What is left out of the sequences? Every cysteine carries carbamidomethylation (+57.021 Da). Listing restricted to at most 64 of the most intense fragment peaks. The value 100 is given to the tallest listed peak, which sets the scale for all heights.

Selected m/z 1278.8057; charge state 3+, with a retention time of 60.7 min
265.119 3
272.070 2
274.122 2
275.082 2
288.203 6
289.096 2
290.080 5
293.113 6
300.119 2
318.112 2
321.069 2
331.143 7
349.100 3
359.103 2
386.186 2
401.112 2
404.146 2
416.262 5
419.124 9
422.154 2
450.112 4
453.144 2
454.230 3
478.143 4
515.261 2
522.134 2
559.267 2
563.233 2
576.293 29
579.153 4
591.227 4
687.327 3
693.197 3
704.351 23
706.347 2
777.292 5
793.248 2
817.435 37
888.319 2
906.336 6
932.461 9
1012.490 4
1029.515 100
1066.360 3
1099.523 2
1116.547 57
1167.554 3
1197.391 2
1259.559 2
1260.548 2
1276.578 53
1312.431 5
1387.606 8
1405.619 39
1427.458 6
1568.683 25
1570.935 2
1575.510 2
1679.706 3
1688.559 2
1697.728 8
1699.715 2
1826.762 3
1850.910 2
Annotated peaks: 288.203 (y2+ +LR), 416.262 (y3+ +Q), 576.293 (y4+ +C), 704.351 (y5+ +Q), 817.435 (y6+ +L), 932.461 (y7+ +D), 1029.515 (y8+ +P), 515.261 (y8++), 1116.547 (y9+ +S), 1276.578 (y10+ +C), 1405.619 (y11+ +E), 1568.683 (y12+ +Y), 1697.728 (y13+ +E), 1826.762 (y14+ +E), 274.122 (b2+ +LC), 331.143 (b3+ +G), 591.227 (b5+ +ME), 777.292 (b7+ +GE), 906.336 (b8+ +E), 1066.360 (b9+ +C), 1312.431 (b11+ +MD), 1427.458 (b12+ +D), 1688.559 (b14+ +FN), 559.267 (y4-NH3+), 687.327 (y5-NH3+), 1012.490 (y8-NH3+), 1099.523 (y9-NH3+), 1259.559 (y10-NH3+), 1387.606 (y11-H2O+), 1679.706 (y13-H2O+), 888.319 (b8-H2O+), 563.233 (a5+), 265.119 (EY-CO internal), 272.070 (EC-H2O internal), 275.082 (NC internal), 289.096 (QC internal), 290.080 (EC internal), 293.113 (EY internal), 300.119 (SPD internal), 318.112 (GME internal), 321.069 (CC internal), 349.100 (CGM internal), 401.112 (EEC-H2O internal), 404.146 (EEY-H2O internal), 419.124 (EEC internal), 422.154 (EEY internal), 450.112 (CCE internal), 453.144 (YEC internal), 454.230 (PDLQ internal), 478.143 (CGME internal), 522.134 (CMDD internal), 579.153 (CCEE internal)
Peptide: LCGMEGEECMDDFNCCEEYECSPDLQCQLR (very strong)
Calculated mass: 3833.3847 Da; Taxon: Schistosoma mansoni; Order taken from the database: L1-C2, M4-E5, G6-E7, M10-D11, F13-N14, L29-R30

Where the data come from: Taxonomy: Schistosoma mansoni. The sample: material: esophageal fragment; time: adult, 45 days after mouse infection. Digestion was done with trypsin.